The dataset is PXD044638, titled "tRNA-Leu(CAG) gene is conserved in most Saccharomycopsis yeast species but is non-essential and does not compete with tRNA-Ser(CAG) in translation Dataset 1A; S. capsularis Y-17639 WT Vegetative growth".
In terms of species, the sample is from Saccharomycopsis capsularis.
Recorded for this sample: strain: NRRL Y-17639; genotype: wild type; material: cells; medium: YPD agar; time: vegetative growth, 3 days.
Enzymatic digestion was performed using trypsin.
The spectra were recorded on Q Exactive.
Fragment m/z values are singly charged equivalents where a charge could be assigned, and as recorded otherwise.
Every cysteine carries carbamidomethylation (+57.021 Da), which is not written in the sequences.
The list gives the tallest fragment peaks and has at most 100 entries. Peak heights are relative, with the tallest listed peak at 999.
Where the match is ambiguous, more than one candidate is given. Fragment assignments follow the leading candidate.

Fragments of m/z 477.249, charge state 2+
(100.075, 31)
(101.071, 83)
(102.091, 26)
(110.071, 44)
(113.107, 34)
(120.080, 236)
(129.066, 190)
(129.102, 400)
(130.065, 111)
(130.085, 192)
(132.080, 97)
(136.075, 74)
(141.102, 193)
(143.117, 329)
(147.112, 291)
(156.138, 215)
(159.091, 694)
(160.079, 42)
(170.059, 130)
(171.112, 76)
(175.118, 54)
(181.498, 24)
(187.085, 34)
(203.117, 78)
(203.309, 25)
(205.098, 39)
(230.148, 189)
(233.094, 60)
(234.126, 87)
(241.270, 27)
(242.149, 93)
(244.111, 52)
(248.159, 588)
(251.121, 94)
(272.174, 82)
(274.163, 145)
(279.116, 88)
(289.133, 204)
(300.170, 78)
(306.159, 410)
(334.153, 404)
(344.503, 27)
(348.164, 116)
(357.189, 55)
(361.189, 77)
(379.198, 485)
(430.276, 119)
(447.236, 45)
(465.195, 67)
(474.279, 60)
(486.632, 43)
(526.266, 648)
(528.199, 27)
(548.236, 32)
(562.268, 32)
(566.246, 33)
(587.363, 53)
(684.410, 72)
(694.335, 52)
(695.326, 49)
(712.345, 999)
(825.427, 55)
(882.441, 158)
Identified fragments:
147.112,y_1
248.159,y_2
379.198,y_3
526.266,y_4
712.345,y_5
825.427,y_6
882.441,y_7
129.066,b_2
242.149,b_3
129.102,y_1-H2O
130.085,y_1-NH3
230.148,y_2-H2O
361.189,y_3-H2O
694.335,y_5-H2O
348.164,y_5-NH3^2
101.071,a_2
143.117,int GL-CO
171.112,int GL
205.098,int MT-CO
233.094,int MT
251.121,int FM-CO
272.174,int LW-CO
279.116,int FM
300.170,int LW
306.159,int WF-CO
334.153,int WF
357.189,int GLW
447.236,int LWF
465.195,int WFM
120.080,Imm-F
159.091,Imm-W
Proposed peptide: AGLWFMTK
Match confidence: confident
Runners-up: -
PTMs: none
Share of listed intensity explained: 76%
Bonds covered: 7 of 7
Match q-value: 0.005
From protein: methylmalonate-semialdehyde dehydrogenase (CoA acylating) (DASC09_012000, A0AAV5QHM7)
Position in protein: 513-520
Observed mass: 952.483 Da
Order not shown by the fragments: none